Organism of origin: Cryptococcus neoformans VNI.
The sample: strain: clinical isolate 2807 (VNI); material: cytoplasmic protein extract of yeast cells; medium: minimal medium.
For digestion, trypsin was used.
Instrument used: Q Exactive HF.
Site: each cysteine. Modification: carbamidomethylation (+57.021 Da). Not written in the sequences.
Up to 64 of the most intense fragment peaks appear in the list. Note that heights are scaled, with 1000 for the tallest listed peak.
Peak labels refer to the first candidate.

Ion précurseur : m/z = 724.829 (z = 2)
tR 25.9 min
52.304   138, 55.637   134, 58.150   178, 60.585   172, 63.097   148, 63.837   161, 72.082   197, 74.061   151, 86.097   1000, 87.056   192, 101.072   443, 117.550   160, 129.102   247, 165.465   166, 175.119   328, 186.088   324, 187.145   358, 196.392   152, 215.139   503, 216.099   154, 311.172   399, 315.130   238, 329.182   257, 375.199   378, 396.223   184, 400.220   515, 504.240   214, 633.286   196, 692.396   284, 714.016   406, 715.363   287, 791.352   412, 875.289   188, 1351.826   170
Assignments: 175.119 y1, 375.199 y3, 504.240 y4, 633.286 y5, 791.352 y7, 215.139 b2, 329.182 b3, 400.220 b4, 311.172 b3-18, 187.145 a2, 186.088 int NA, 216.099 int TN, 315.130 int NAE, 74.061 imm(T), 86.097 imm(L/I), 87.056 imm(N)
What it could be:
1) LTNAEEGTEEAER (0.99)
Molecular formula: C57H93N17O27
Explained intensity: 60%
Bonds covered: 8 of 12
Taxon: Cryptococcus neoformans
Precursor neutral mass: 1447.643 Da